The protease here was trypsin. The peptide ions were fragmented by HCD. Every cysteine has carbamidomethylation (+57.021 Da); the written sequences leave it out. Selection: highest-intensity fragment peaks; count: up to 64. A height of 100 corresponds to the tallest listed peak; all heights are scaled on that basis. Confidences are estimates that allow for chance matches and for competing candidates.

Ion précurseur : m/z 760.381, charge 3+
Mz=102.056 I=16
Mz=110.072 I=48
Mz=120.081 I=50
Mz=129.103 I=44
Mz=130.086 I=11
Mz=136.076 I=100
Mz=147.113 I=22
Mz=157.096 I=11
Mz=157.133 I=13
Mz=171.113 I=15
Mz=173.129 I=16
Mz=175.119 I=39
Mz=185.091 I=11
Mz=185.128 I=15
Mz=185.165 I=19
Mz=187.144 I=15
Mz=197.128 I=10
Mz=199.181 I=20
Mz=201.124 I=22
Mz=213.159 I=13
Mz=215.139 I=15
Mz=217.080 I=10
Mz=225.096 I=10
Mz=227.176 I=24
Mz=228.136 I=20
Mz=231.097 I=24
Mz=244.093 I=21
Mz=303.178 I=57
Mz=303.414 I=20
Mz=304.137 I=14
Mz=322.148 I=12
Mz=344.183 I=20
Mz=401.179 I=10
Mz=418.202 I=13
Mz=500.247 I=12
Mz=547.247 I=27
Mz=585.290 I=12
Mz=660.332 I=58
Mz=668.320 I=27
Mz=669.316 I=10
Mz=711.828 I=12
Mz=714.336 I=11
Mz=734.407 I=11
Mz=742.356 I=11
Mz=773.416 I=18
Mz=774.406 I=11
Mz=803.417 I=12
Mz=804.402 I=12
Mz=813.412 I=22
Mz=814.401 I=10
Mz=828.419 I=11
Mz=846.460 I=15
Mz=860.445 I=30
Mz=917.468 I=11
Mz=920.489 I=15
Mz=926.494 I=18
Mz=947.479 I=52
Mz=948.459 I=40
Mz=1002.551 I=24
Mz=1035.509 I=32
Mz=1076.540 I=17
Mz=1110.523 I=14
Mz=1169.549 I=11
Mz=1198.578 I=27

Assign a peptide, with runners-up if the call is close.
VKENENVINEYSSILEDQR
Assignment confidence: very strong, 99%

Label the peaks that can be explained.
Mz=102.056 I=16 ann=E immonium
Mz=110.072 I=48 ann=n/a
Mz=120.081 I=50 ann=n/a
Mz=129.103 I=44 ann=n/a
Mz=130.086 I=11 ann=n/a
Mz=136.076 I=100 ann=Y immonium
Mz=147.113 I=22 ann=n/a
Mz=157.096 I=11 ann=n/a
Mz=157.133 I=13 ann=n/a
Mz=171.113 I=15 ann=n/a
Mz=173.129 I=16 ann=n/a
Mz=175.119 I=39 ann=y_1
Mz=185.091 I=11 ann=n/a
Mz=185.128 I=15 ann=n/a
Mz=185.165 I=19 ann=n/a
Mz=187.144 I=15 ann=n/a
Mz=197.128 I=10 ann=n/a
Mz=199.181 I=20 ann=n/a
Mz=201.124 I=22 ann=n/a
Mz=213.159 I=13 ann=n/a
Mz=215.139 I=15 ann=n/a
Mz=217.080 I=10 ann=n/a
Mz=225.096 I=10 ann=n/a
Mz=227.176 I=24 ann=n/a
Mz=228.136 I=20 ann=n/a
Mz=231.097 I=24 ann=n/a
Mz=244.093 I=21 ann=n/a
Mz=303.178 I=57 ann=y_2
Mz=303.414 I=20 ann=n/a
Mz=304.137 I=14 ann=n/a
Mz=322.148 I=12 ann=n/a
Mz=344.183 I=20 ann=n/a
Mz=401.179 I=10 ann=y_3-NH3
Mz=418.202 I=13 ann=y_3
Mz=500.247 I=12 ann=n/a
Mz=547.247 I=27 ann=y_4
Mz=585.290 I=12 ann=b_10²⁺
Mz=660.332 I=58 ann=y_5
Mz=668.320 I=27 ann=y_11-H2O²⁺
Mz=669.316 I=10 ann=n/a
Mz=711.828 I=12 ann=n/a
Mz=714.336 I=11 ann=b_6
Mz=734.407 I=11 ann=n/a
Mz=742.356 I=11 ann=n/a
Mz=773.416 I=18 ann=y_6
Mz=774.406 I=11 ann=n/a
Mz=803.417 I=12 ann=n/a
Mz=804.402 I=12 ann=n/a
Mz=813.412 I=22 ann=b_7
Mz=814.401 I=10 ann=n/a
Mz=828.419 I=11 ann=n/a
Mz=846.460 I=15 ann=n/a
Mz=860.445 I=30 ann=y_7
Mz=917.468 I=11 ann=n/a
Mz=920.489 I=15 ann=n/a
Mz=926.494 I=18 ann=b_8
Mz=947.479 I=52 ann=y_8
Mz=948.459 I=40 ann=n/a
Mz=1002.551 I=24 ann=n/a
Mz=1035.509 I=32 ann=n/a
Mz=1076.540 I=17 ann=n/a
Mz=1110.523 I=14 ann=n/a
Mz=1169.549 I=11 ann=n/a
Mz=1198.578 I=27 ann=n/a

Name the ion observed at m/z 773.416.
m/z 773.416 is due to y_6, that is, the last 6 residues (ILEDQR), charge 1+.

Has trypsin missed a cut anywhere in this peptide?
1 missed: after K2.

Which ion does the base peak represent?
Peak m/z 136.076 -> Y immonium: the immonium ion of tyrosine.

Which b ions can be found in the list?
b6, b7, b8 and b10.